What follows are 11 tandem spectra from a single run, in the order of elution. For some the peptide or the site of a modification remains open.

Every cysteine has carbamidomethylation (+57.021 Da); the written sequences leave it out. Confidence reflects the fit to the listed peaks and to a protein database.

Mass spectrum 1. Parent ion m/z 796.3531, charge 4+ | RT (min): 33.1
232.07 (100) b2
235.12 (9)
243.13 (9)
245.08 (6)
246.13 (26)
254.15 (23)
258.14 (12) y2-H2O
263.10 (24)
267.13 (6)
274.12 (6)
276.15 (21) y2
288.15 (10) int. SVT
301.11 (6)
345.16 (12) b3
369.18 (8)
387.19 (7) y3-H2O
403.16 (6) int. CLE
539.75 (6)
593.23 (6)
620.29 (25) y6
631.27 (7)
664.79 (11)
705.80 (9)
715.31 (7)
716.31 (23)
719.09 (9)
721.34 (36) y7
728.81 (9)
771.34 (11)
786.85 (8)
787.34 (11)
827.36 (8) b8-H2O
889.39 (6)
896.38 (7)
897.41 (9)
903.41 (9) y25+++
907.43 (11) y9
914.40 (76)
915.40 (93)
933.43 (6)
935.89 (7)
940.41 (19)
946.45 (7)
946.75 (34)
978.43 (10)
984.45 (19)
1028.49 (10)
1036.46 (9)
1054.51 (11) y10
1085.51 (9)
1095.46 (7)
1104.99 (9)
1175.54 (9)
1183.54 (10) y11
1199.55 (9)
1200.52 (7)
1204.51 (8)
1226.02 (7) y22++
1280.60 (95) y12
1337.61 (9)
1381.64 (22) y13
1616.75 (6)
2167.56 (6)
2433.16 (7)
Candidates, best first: {"ACLEGSINEHSAHCPHTPEFSVTGGTEEK picked at isotope +1": "highly likely, 90%"}
Calculated mass: 3180.3877 Da
Cleavages seen: 12 of 28
Protein's organism: Homo sapiens

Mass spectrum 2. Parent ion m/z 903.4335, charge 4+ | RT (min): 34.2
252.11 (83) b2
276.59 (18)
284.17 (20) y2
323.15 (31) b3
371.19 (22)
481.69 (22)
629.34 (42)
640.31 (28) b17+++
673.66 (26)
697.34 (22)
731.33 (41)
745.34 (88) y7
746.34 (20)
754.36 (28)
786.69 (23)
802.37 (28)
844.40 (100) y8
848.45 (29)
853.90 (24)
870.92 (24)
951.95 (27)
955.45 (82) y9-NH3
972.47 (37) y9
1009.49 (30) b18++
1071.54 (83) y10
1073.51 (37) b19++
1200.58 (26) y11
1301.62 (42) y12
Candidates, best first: {"NHAMKPINDNKEPLNSDVQYTEVQVSSAESHK picked at isotope +1": "highly likely, 85%"}
Calculated mass: 3608.7165 Da
Cleavages seen: 12 of 31
Protein's organism: Homo sapiens

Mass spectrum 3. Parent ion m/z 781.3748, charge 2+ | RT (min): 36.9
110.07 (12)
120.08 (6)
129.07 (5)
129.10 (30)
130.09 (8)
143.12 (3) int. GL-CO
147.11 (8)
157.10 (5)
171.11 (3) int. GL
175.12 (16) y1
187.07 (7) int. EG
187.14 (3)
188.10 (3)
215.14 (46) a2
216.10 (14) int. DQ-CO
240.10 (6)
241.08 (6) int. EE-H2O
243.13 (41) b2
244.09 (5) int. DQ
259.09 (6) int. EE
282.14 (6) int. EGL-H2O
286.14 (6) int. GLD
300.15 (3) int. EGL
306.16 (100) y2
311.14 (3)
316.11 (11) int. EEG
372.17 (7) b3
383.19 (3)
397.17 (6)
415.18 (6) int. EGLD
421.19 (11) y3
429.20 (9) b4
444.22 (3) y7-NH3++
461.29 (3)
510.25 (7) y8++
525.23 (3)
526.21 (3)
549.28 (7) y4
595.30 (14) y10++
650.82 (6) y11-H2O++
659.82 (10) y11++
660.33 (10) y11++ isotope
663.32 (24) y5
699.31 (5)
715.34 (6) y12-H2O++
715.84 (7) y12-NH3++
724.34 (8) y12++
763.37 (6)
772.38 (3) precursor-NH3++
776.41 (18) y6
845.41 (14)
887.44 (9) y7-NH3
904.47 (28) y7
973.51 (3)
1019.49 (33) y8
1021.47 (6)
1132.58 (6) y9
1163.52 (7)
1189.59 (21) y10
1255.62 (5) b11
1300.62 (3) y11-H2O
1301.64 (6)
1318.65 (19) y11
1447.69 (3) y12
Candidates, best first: {"IEEGLDQINKDMR picked at isotope +1": "highly likely, 90%"}
Calculated mass: 1559.7614 Da
Cleavages seen: 12 of 12
Protein's organism: Homo sapiens

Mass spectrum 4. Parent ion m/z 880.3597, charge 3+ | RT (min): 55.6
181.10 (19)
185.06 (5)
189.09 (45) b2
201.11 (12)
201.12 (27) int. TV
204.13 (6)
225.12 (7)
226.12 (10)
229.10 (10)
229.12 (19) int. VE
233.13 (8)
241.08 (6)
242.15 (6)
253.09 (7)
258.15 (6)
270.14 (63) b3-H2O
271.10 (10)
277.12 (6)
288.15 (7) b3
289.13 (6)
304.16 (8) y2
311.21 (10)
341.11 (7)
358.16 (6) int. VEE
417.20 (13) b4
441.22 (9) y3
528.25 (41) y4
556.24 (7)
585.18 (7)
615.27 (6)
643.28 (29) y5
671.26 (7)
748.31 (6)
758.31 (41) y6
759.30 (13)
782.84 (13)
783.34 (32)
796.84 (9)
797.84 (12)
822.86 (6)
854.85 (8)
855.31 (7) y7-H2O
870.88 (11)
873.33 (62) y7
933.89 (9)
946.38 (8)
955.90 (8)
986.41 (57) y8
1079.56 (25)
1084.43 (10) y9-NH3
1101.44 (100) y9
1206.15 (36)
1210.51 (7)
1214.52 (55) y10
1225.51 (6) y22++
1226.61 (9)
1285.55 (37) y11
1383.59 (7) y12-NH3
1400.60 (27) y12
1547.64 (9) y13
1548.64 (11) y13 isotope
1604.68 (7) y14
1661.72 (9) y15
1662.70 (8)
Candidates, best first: {"STVEEDNDSGGFDALDLDDDSHER picked at isotope +1": "highly likely, 90%"}
Calculated mass: 2637.0587 Da
Cleavages seen: 17 of 23
Protein's organism: Homo sapiens

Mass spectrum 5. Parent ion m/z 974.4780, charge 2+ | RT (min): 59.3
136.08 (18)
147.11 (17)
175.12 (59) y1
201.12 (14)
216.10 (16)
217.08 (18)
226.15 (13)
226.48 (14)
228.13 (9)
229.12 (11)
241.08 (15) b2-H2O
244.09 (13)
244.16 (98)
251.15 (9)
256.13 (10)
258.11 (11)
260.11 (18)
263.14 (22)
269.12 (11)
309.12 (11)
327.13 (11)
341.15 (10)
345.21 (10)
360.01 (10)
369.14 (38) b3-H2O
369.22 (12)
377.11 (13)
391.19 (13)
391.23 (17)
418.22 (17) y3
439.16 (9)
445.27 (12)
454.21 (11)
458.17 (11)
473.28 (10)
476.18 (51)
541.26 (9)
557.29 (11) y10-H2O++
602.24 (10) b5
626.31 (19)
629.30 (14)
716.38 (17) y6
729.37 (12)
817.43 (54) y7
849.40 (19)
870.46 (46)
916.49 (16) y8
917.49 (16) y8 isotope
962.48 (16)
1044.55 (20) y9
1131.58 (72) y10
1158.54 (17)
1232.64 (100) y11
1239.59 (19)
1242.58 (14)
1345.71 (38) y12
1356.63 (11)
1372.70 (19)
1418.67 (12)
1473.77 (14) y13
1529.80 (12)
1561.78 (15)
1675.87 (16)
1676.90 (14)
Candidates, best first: {"EEQSQITSQVTGQIGWR picked at isotope +1": "highly likely, 90%"}
Calculated mass: 1945.9494 Da
Cleavages seen: 10 of 16
Protein's organism: Homo sapiens

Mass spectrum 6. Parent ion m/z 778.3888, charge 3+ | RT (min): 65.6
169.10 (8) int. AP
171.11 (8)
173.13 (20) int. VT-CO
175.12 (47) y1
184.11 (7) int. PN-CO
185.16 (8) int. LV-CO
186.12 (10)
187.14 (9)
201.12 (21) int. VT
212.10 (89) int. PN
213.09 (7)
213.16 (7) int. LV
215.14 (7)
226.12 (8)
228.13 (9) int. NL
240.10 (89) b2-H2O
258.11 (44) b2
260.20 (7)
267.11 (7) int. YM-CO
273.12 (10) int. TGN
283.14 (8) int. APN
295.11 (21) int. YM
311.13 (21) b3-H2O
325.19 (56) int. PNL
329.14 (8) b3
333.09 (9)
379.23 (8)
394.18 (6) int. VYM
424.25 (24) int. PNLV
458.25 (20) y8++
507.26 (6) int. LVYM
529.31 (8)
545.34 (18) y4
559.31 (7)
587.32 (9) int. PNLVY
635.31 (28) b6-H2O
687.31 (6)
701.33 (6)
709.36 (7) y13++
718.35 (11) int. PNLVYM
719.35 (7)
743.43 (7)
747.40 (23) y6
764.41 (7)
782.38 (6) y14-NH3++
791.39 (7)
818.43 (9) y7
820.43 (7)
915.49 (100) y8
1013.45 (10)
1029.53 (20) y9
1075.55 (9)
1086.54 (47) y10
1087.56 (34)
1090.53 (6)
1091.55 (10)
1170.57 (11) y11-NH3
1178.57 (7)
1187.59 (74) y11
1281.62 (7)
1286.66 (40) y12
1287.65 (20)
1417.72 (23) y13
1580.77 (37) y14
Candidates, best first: {"EQAPNLVYMVTGNPASDEIKR picked at isotope +1": "highly likely, 90%"}
Calculated mass: 2331.1529 Da
Cleavages seen: 13 of 20
Protein's organism: Homo sapiens

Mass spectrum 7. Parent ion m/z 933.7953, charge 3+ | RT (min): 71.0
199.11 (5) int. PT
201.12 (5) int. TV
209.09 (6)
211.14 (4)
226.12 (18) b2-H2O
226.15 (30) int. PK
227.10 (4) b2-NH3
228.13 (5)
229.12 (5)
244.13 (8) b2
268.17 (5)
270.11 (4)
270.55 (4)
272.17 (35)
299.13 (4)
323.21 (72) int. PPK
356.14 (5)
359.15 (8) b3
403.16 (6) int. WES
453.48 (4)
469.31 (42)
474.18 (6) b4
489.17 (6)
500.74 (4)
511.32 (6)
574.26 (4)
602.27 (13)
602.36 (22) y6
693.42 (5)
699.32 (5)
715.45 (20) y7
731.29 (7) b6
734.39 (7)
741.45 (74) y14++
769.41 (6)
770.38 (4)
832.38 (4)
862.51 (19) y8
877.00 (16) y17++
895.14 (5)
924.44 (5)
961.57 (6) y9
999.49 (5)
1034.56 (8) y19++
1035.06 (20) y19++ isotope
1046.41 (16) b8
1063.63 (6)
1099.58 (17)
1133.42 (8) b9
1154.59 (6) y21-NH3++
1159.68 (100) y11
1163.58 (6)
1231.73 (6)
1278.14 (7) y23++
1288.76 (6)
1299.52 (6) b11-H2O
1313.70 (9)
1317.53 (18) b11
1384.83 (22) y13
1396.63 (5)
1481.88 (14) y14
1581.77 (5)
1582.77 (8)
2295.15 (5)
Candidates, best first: {"DKDDQEWESPSPPKPTVFISGVIAR picked at isotope +1": "highly likely, 90%"}
Calculated mass: 2797.3923 Da
Cleavages seen: 13 of 24
Protein's organism: Homo sapiens

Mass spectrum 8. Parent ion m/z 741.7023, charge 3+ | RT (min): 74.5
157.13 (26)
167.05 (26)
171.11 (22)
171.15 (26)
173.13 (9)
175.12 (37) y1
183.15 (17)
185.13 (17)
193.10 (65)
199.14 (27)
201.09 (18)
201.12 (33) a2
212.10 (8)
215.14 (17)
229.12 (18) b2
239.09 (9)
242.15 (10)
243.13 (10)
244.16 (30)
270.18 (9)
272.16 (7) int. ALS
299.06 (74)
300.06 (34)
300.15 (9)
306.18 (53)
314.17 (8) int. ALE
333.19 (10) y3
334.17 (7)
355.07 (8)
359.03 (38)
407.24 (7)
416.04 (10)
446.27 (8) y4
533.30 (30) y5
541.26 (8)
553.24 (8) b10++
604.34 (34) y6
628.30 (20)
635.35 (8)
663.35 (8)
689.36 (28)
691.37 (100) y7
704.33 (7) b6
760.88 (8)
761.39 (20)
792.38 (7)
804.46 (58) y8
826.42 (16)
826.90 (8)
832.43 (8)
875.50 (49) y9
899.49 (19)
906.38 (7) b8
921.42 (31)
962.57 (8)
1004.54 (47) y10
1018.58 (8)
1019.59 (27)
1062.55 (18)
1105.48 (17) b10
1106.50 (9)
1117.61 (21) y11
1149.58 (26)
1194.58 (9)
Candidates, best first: {"VEKDTMSDQALEALSASLGTR picked at isotope +1": "highly likely, 90%"}
Calculated mass: 2221.0896 Da
Cleavages seen: 13 of 20
Protein's organism: Homo sapiens

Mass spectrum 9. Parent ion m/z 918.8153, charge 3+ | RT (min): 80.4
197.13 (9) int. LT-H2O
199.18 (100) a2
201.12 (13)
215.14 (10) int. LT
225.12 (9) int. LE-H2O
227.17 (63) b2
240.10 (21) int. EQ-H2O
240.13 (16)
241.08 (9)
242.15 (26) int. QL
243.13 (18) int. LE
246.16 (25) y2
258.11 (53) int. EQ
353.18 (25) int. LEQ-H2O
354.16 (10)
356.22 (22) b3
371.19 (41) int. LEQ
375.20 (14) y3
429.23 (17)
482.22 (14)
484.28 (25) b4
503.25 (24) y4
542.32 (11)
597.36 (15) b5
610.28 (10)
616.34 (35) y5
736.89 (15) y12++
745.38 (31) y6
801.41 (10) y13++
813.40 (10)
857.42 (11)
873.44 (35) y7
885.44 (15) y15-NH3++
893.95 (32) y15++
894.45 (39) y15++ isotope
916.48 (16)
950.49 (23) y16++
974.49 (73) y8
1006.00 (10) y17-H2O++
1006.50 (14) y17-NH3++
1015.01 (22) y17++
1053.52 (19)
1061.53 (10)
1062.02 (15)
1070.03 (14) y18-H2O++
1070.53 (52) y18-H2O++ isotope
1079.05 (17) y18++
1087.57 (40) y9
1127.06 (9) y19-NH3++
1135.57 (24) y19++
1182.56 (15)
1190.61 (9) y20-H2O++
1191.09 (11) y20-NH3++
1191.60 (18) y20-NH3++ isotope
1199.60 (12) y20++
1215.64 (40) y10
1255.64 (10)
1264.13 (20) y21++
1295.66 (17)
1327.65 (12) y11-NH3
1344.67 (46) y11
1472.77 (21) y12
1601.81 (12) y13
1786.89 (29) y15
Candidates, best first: {"LLEQLQEIGQEKEQLTQELQEAR picked at isotope +1": "highly likely, 90%"}
Calculated mass: 2752.4243 Da
Cleavages seen: 19 of 22
Protein's organism: Homo sapiens

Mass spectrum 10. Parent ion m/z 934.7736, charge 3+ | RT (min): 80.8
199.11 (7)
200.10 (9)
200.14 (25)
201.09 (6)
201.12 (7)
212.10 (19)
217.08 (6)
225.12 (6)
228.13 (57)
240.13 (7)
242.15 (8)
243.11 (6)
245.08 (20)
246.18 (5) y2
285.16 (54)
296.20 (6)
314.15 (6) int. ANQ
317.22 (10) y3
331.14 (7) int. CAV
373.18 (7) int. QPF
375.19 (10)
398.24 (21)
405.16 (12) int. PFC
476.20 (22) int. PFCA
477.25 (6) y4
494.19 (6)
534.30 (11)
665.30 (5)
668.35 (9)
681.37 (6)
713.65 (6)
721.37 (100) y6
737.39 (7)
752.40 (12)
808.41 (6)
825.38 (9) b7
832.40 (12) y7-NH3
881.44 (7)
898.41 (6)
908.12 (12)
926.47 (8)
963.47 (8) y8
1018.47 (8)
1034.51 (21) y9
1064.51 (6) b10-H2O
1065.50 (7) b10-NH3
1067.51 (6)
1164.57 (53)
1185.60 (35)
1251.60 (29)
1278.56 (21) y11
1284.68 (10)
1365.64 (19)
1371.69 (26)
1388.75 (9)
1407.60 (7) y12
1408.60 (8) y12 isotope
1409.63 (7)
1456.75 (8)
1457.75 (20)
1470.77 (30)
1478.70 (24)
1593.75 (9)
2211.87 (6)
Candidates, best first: {"IAFNSYELGSLQAEDEANQPFCAVK picked at isotope +1": "highly likely, 90%"}
Calculated mass: 2800.3014 Da
Cleavages seen: 9 of 24
Protein's organism: Homo sapiens

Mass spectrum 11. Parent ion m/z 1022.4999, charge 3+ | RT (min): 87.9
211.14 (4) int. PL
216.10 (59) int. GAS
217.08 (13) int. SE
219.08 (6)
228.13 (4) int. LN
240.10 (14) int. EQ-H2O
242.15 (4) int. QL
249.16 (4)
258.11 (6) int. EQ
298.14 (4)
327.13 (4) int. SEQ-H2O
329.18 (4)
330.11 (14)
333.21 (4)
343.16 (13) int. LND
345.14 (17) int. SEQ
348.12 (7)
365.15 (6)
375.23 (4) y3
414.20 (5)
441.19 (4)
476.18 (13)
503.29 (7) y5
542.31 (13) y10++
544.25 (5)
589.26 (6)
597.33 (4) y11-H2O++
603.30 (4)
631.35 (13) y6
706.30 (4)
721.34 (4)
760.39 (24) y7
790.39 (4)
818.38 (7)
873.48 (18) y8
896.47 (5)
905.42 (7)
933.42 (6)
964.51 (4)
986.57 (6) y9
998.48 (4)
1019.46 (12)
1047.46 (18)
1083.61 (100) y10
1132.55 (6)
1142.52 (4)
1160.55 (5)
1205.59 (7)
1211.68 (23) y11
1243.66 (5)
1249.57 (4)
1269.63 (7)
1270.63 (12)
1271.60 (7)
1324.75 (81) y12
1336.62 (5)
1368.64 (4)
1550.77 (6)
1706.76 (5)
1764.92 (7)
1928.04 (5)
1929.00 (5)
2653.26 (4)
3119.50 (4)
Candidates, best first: {"[Acetyl]-MSEQLNDLTYDM[Oxidation]EILQPLLEQGASLR": "about even, 50%", "[Acetyl]-M[Oxidation]SEQLNDLTYDMEILQPLLEQGASLR": "about even, 40%"}
The fragments leave the site open.
Protein's organism: Homo sapiens

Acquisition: Sample source (organism): Homo sapiens. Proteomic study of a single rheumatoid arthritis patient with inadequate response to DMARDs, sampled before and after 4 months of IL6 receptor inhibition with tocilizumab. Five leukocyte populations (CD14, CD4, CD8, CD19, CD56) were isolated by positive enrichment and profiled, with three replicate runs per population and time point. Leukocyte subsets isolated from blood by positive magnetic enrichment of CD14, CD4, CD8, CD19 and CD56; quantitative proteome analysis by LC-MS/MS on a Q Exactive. Sample details: clinical group: rheumatoid arthritis; material: CD8+ T cells; treatment: tocilizumab; time: 4 months; method: LC-MS/MS Q Exactive. For digestion, trypsin was used. Peptide fragmentation: HCD.